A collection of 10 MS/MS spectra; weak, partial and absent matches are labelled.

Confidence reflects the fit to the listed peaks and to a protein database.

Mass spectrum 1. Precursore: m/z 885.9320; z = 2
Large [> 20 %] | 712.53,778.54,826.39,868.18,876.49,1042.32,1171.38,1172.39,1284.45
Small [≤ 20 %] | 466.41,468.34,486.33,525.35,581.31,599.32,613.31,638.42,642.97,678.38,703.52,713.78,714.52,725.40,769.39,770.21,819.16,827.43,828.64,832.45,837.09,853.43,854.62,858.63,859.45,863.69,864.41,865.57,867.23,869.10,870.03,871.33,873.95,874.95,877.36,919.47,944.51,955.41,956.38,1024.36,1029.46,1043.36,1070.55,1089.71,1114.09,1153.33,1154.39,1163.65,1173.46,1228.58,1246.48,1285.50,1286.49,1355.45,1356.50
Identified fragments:
466.41: y3 +YKR
638.42: y5 +GD
725.40: y6 +S
826.39: y7 +T
955.41: y8 +E
1042.32: y9 +S
1171.38: y10 +E
1284.45: y11 +I
642.97: y11^2+
1355.45: y12 +A
678.38: y12^2+
713.78: y13^2+ +A
778.54: y14^2+ +E
486.33: b5
599.32: b6 +I
944.51: b9 +ESE
1024.36: y9-H2O
468.34: b5-H2O
581.31: y4 or b6-H2O
876.49: parent-H2O^2+
827.43: y7 iso1
956.38: y8 iso1
1043.36: y9 iso1
1172.39: y10 iso1
1285.50: y11 iso1
1356.50: y12 iso1
Proposed peptides:
* TLEAAIESETSGDYKR isolated at M+1 (prob. 0.99)
Share of listed intensity explained: 60%; Protein match: Annexin (BEMITA_LOCUS1786, A0A9P0A1R5); Position in protein: 491-506

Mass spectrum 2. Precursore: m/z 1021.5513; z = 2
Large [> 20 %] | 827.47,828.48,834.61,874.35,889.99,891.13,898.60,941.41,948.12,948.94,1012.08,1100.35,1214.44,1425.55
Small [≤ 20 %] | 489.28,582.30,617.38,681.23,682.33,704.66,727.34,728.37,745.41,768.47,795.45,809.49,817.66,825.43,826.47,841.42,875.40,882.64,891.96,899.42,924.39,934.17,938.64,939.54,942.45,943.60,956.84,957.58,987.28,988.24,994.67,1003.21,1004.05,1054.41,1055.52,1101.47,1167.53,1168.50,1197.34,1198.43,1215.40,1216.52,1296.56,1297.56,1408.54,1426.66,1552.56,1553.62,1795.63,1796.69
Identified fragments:
827.47: y7
941.41: y8 +N
1054.41: y9 +L
1167.53: y10 +I
1296.56: y11 +E
1425.55: y12 +E
891.13: y15^2+ +INK
874.35: b7
987.28: b8 +I
1100.35: b9 +L
1214.44: b10 +N
1552.56: b13 +PIK
1795.63: b15 +QD
898.60: b15^2+
948.12: b16^2+ +V
924.39: y8-NH3
825.43: y14-H2O^2+
1197.34: b10-NH3
1012.08: parent-H2O^2+
828.48: y7 iso1
875.40: b7 iso1
942.45: y8 iso1
988.24: b8 iso1
1101.47: b9 iso1
1168.50: y10 iso1
1198.43: b10-NH3 iso1
1215.40: b10 iso1
1297.56: y11 iso1
1426.66: y12 iso1
1553.62: b13 iso1
1796.69: b15 iso1
Proposed peptides:
* MEINKEEILNPIKQDVK isolated at M+1 (prob. 0.60)
* MEINKEEILN(deam)PIKQDVK (prob. 0.25)
Either deamidation, or the instrument picked a heavier isotope.
Protein match: Inorganic pyrophosphatase (BEMITA_LOCUS9776, A0A9P0CAM6); Position in protein: 13-29

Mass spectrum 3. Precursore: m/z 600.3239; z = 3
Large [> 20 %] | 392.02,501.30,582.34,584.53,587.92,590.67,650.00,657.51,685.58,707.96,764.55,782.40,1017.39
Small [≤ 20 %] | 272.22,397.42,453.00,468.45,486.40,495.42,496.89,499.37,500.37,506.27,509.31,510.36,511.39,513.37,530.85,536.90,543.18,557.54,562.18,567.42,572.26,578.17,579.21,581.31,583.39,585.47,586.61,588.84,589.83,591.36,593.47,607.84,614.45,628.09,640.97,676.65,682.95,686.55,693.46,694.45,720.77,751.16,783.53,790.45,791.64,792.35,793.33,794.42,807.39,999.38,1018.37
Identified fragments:
501.30: y5
614.45: y6 +L
685.58: y7 +A
782.40: y8 +P
392.02: y8^2+
496.89: y10^2+ +PL
607.84: y12^2+ +E(na)A
657.51: y13^2+ +V
707.96: y14^2+ +T
764.55: y15^2+ +L
272.22: b3 +DGV
486.40: b5 +LT
807.39: b8 +VE(na)A
453.00: b9^2+ +P
1017.39: b10 +L
509.31: b10^2+
593.47: b12^2+ +PA
650.00: b13^2+ +L
567.42: b6-H2O
500.37: b10-H2O^2+
584.53: b12-H2O^2+
640.97: b13-H2O^2+
686.55: y7 iso1
783.53: y8 iso1
1018.37: b10 iso1
Proposed peptides:
* DGVLTVEAPLPALGAPEK and a sodium ion in place of a proton (+21.982 Da), position not fixed by the fragments (prob. 0.90)
Protein match: SHSP domain-containing protein (BEMITA_LOCUS8187, A0A9P0F2N6); Position in protein: 174-191

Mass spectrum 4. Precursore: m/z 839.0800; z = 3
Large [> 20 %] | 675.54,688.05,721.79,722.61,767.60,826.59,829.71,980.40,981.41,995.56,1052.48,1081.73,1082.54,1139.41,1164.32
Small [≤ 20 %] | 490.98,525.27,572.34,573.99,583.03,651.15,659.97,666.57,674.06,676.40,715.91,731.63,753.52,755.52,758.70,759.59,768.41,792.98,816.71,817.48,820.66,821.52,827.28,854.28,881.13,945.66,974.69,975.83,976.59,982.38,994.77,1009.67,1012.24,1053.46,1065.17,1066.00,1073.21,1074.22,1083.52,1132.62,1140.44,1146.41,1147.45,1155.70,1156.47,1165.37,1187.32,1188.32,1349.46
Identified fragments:
525.27: y5
1052.48: y10
1139.41: y11 +S
1349.46: y13 +PL
675.54: y13^2+
767.60: y15^2+ +PS
1009.67: y19^2+
980.40: b8
1164.32: b10 +PS
688.05: b12^2+ +PL
731.63: b13^2+ +S
945.66: b17^2+
1074.22: b20^2+ +VSA
1155.70: b21^2+ +Y
583.03: b5 or b10^2+
881.13: b16^2+ or y8
1146.41: b10-H2O or b21-H2O^2+
981.41: b8 iso1
1053.46: y10 iso1
1140.44: y11 iso1
1165.37: b10 iso1
Proposed peptides:
* MNLHSHLFPSPLSGNQEVSAYGK isolated at M+2 (prob. 0.95)
Share of listed intensity explained: 43%; Protein match: MIR domain-containing protein (BEMITA_LOCUS10733, A0A9P0AFR4); Position in protein: 109-131

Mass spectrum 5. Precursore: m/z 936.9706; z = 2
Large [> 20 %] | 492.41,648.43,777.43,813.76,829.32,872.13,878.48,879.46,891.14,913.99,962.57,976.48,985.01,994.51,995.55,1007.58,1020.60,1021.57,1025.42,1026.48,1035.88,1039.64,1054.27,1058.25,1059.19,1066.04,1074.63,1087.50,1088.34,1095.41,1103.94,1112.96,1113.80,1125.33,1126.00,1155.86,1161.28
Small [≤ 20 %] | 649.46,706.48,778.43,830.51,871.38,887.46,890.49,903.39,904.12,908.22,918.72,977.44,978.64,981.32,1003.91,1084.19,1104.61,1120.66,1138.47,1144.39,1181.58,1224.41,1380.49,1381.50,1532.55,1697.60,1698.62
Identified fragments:
492.41: y4
648.43: y6 +GV
777.43: y7 +E
878.48: y8 +T
1025.42: y9 +F
1138.47: y10 +L
994.51: b8
1095.41: b9 +T
1120.66: y10-H2O
976.48: b8-H2O
706.48: a6
649.46: y6 iso1
778.43: y7 iso1
879.46: y8 iso1
977.44: b8-H2O iso1
1026.48: y9 iso1
Proposed peptides:
* NLIYETLFTEGVM(ox)VAR isolated at M+1 (prob. 0.70)
* N(deam)LIYETLFTEGVM(ox)VAR (prob. 0.15)
Either deamidation, or the instrument picked a heavier isotope.
Protein match: Plectin/eS10 N-terminal domain-containing protein (BEMITA_LOCUS1296, A0A9N9ZXQ0); Position in protein: 27-42

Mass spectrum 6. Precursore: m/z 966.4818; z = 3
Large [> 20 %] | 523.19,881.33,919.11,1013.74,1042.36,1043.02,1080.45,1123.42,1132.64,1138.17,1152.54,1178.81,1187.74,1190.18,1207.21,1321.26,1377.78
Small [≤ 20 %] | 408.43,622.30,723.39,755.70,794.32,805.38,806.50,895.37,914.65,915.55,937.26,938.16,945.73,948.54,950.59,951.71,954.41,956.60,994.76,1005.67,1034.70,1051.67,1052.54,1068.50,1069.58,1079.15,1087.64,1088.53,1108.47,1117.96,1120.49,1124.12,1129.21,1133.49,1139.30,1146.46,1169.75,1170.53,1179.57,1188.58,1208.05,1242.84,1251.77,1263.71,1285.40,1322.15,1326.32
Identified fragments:
523.19: y4
622.30: y5 +V
723.39: y6 +T
794.32: y7 +A
895.37: y8 +T
1285.40: y11 +FDQ
956.60: b8
1120.49: y10-H2O
1079.15: b19-H2O^2+
1052.54: b18^2+ or b9-NH3
Proposed peptides:
* LHLN(deam)LYNSLPLFSVFDQTATVQC(mmts)AR (prob. 0.45)
* LHLNLYN(deam)SLPLFSVFDQTATVQC(mmts)AR (prob. 0.30)
* LHLNLYNSLPLFSVFDQTATVQC(mmts)AR isolated at M+1 (prob. 0.15)
Protein match: FAS1 domain-containing protein (BEMITA_LOCUS11951, A0A9P0C6N4); Position in protein: 618-642

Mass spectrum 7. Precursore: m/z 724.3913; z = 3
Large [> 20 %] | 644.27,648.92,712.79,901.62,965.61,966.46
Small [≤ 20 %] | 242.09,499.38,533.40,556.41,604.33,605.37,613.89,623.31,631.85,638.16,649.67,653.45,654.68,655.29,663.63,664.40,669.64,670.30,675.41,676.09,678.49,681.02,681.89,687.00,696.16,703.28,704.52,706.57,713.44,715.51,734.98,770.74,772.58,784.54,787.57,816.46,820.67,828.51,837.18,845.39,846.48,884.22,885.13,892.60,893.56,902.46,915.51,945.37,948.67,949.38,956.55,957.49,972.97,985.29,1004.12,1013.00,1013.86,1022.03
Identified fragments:
675.41: y6
945.37: y9 +AQA
845.39: y15^2+
901.62: y16^2+ +L
965.61: y17^2+ +Q
687.00: y18^3+ +K
613.89: b10^2+
713.44: b12^2+ +AQ
1013.00: b18^2+
892.60: y16-H2O^2+
956.55: b17^2+ or y17-H2O^2+
Proposed peptides:
* LKQLEQELEN(deam)AQATINSLK (prob. 0.55)
* LKQLEQ(deam)ELENAQATINSLK (prob. 0.20)
* LKQ(deam)LEQELENAQATINSLK (prob. 0.10)
Same sequence; the site is what is uncertain.
Protein match: Uncharacterized protein (BEMITA_LOCUS12190, A0A9P0AL05); Position in protein: 508-526

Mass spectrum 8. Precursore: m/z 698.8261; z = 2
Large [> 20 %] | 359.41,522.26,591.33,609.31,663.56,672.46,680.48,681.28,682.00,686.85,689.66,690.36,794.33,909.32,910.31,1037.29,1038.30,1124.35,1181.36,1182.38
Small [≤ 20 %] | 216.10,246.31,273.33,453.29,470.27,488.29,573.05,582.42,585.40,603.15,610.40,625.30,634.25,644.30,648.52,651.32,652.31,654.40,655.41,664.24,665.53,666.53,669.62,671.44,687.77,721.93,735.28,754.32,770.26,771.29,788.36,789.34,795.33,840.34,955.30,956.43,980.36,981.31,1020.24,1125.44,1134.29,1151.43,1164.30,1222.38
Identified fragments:
522.26: y4
609.31: y5 +S
680.48: y6 +A
794.33: y7 +N
909.32: y8 +N(deam)
980.36: y9 +A
1037.29: y10 +G
1124.35: y11 +S
1181.36: y12 +G
591.33: y12^2+
655.41: y13^2+ +Q
216.10: b2 +SQ
488.29: b6
603.15: b7 +N(deam)
788.36: b9 +NA
1151.43: b12 +SYL
1222.38: b13 +A
1164.30: y12-NH3
582.42: y12-H2O^2+
470.27: b6-H2O
770.26: b9-H2O
771.29: b9-NH3
1134.29: b12-NH3
1020.24: b11-H2O or y10-NH3
689.66: parent-H2O^2+
610.40: y5 iso1
789.34: b9 iso1
795.33: y7 iso1
910.31: y8 iso1
981.31: y9 iso1
1125.44: y11 iso1
1182.38: y12 iso1
Proposed peptides:
* SQGSGAN(deam)NASYLAR (prob. 0.90)
* SQGSGANN(deam)ASYLAR (prob. 0.10)
Same sequence; the site is what is uncertain.
Share of listed intensity explained: 61%; Protein match: Mitochondrial-processing peptidase subunit beta (BEMITA_LOCUS2702, A0A9P0C9D3); Position in protein: 314-327

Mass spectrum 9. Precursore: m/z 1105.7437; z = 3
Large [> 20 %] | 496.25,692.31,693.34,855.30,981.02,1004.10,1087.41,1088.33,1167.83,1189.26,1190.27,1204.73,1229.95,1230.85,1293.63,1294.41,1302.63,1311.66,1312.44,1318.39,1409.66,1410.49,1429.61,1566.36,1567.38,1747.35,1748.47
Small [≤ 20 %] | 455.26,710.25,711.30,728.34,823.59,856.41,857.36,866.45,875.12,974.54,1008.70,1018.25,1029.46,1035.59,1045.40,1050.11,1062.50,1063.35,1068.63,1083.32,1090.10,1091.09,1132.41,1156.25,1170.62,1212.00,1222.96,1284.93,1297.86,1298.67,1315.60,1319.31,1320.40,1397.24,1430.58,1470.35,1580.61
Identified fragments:
496.25: y4
692.31: y6 +PV
855.30: y7 +Y
1004.10: y8 +C(mmts)
1132.41: y9 +Q
1189.26: y10 +G
1318.39: y11 +E
1566.36: y13 +C(mmts)V
1170.62: y20^2+
1293.63: y22^2+ +PC(mmts)
455.26: b4
728.34: b7 +DGT
1747.35: b16
1229.95: b22^2+
1311.66: b23^2+ +Y
1409.66: b25^2+ +PV
710.25: b7-H2O
711.30: b7-NH3
1302.63: b23-H2O^2+
693.34: y6 iso1
856.41: y7 iso1
1190.27: y10 iso1
1319.31: y11 iso1
1567.38: y13 iso1
1748.47: b16 iso1
Proposed peptides:
* NQVIDGTPC(mmts)DDENNSVC(mmts)VEGQC(mmts)YPVGC(mmts)DR isolated at M+2 (prob. 0.60)
* NQVIDGTPC(mmts)DDENN(deam)SVC(mmts)VEGQC(mmts)YPVGC(mmts)DR isolated at M+1 (prob. 0.15)
* NQVIDGTPC(mmts)DDEN(deam)NSVC(mmts)VEGQC(mmts)YPVGC(mmts)DR isolated at M+1 (prob. 0.10)
Either deamidation, or the instrument picked a heavier isotope.
Protein match: Papilin (BEMITA_LOCUS2594, A0A9P0A3D7); Position in protein: 32-60

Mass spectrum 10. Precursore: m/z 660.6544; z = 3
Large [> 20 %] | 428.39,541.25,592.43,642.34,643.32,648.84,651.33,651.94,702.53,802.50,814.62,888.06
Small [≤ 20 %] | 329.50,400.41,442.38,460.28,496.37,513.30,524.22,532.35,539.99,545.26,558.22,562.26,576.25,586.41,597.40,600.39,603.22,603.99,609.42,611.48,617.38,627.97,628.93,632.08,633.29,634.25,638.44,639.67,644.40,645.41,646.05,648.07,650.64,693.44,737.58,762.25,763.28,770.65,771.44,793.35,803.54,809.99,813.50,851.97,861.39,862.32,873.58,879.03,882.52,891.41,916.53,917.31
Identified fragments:
562.26: y5
633.29: y6 +A
762.25: y7 +E
891.41: y8 +E
532.35: y10^2+ +TA
702.53: y13^2+ +PKD
814.62: y15^2+ +SH
888.06: y16^2+ +F
576.25: b5
916.53: b8 +PKD
609.42: b11^2+ +TAE
802.50: b15^2+
879.03: y16-H2O^2+
558.22: b5-H2O
634.25: y6 iso1
763.28: y7 iso1
Proposed peptides:
* GFFSHPKDTAEEAADKTK isolated at M+1 (prob. 0.99)
Share of listed intensity explained: 24%; Protein match: Uncharacterized protein (BEMITA_LOCUS13452, A0A9P0AMV7); Position in protein: 107-124

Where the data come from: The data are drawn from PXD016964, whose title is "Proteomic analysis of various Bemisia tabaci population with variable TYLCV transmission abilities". Species: Bemisia tabaci. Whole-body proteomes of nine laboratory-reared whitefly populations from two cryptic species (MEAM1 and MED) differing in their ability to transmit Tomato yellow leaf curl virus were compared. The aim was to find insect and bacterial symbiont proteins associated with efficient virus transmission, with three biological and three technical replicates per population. The proteins underwent trypsin digestion. Measurements were performed with LTQ Orbitrap Velos as the instrument. Fragment tolerance: 0.5 m/z.